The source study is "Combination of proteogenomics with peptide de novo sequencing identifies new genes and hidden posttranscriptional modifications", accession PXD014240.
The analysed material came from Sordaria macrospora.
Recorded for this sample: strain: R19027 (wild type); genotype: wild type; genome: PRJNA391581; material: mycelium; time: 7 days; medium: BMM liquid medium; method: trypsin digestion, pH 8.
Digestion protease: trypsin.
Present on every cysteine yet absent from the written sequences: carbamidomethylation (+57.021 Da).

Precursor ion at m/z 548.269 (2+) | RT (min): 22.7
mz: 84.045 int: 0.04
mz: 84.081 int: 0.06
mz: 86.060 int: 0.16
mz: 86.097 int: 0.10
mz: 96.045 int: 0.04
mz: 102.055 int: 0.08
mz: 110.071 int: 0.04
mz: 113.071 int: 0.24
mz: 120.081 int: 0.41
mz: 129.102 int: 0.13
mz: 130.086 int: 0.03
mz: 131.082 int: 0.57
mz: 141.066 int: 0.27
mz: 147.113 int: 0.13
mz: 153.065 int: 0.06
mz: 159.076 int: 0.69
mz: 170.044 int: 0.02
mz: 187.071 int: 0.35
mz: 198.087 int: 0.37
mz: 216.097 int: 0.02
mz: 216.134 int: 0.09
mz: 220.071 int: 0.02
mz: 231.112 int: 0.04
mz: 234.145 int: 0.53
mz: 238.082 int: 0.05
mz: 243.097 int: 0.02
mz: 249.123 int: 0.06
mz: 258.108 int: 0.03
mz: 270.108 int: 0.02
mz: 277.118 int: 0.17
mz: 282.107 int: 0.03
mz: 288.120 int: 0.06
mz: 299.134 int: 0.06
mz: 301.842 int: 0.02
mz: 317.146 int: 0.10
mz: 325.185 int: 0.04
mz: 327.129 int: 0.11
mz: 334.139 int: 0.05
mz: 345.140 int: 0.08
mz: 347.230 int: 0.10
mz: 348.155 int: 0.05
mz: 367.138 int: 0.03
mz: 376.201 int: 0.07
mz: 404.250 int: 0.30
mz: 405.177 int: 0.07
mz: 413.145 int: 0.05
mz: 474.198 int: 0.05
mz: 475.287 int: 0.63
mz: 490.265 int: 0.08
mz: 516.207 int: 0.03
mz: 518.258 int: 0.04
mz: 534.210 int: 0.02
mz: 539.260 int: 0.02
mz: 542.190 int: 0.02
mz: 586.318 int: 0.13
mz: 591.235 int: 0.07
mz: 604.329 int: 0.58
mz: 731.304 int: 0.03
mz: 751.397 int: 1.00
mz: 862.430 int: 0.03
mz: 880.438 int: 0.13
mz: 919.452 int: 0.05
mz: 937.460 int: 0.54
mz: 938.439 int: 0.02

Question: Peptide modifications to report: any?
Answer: No modifications to list.

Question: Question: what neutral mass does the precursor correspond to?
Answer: 1094.523 Da; that is (m/z − 1.00728) times 2.

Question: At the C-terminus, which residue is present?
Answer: That is lysine (K).

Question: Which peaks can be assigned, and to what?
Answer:
m/z 751.40: y7
m/z 159.08: b2
m/z 475.29: y5
m/z 604.33: y6
m/z 131.08: a2
m/z 937.46: y9
m/z 234.15: y2
m/z 120.08: F immonium
m/z 198.09: b3-H2O
m/z 187.07: internal GE
m/z 404.25: y4
m/z 141.07: b2-H2O
m/z 277.12: internal EF
m/z 880.44: y8
m/z 586.32: y6-H2O
m/z 129.10: y1-H2O
m/z 147.11: y1
m/z 327.13: b4-H2O
m/z 317.15: a4
m/z 347.23: y3
m/z 86.10: L/I immonium
m/z 216.13: y2-H2O
m/z 345.14: b4
m/z 102.06: E immonium
m/z 405.18: internal FEAG
m/z 376.20: y7 2+
m/z 84.08: K-NH3 immonium
m/z 249.12: internal EF-CO
m/z 288.12: internal TGE
m/z 348.16: internal FEA
m/z 334.14: internal GEF
m/z 919.45: y9-H2O
m/z 474.20: b5-H2O
m/z 84.05: E-H2O immonium
m/z 862.43: y8-H2O
m/z 130.09: y1-NH3
m/z 258.11: internal EAG
m/z 731.30: b8-H2O
m/z 539.26: precursor-H2O 2+
m/z 270.11: internal TGE-H2O
m/z 216.10: b3

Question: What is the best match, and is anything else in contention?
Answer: GTGEFEAGISK
ID confidence: almost certain
Other contenders: none

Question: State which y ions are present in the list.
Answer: y1, y2, y3, y4, y5, y6, y7, y8 and y9.

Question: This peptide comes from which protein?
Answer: Elongation factor 1-alpha (TEF, Q09069), residues 120 to 130.

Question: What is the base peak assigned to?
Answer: Identity of m/z 751.397: y7 - the last 7 residues (FEAGISK), charge 1+.

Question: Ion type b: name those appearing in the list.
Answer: b2, b3 and b4.